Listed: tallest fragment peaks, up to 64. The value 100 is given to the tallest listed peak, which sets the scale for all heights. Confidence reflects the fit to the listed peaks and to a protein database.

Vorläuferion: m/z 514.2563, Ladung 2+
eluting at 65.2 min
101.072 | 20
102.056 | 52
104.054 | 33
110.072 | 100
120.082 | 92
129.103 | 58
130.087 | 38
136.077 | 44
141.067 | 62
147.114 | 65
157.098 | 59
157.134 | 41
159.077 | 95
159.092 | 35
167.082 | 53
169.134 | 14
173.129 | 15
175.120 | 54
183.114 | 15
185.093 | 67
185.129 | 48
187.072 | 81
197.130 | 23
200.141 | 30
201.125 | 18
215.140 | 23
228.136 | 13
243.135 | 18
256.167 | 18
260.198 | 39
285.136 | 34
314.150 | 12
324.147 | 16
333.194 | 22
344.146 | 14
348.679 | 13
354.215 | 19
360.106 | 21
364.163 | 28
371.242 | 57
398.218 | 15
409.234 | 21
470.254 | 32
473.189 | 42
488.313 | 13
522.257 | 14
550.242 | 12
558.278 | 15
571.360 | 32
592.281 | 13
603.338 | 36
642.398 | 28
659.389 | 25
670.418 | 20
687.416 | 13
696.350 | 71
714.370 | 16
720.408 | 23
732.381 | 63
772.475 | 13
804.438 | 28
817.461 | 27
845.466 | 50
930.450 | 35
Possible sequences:
1. PSFPEHWK (99%)
PTMs: none | Chemical formula: C50H66N12O12 | Mass error: +5.6 ppm | Explained intensity: 38% | Bonds covered: 6 of 7 | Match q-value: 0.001 | Peptide ends: one end was not made by the enzyme | Residues whose order the peaks leave open: P4-E5
Marked peaks: immonium E (102.056), immonium H (110.072), immonium F (120.082), y1-H2O (129.103), y1-NH3 (130.087), y1 (147.114), a2 (157.098), immonium W (159.092), b2-H2O (167.082), b2 (185.093), b3-H2O (314.150), y2 (333.194), y5(2+) (348.679), int. PEH (364.163), y3 (470.254), int. PEHW (550.242), y5 (696.350), y7 (930.450)

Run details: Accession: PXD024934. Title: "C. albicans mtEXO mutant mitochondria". Taxonomy: Candida albicans. Experimental condition: material: isolated mitochondria; extract: FASP trypsin digest. Protease for the digest: trypsin. Acquired on LTQ Orbitrap Elite with HCD.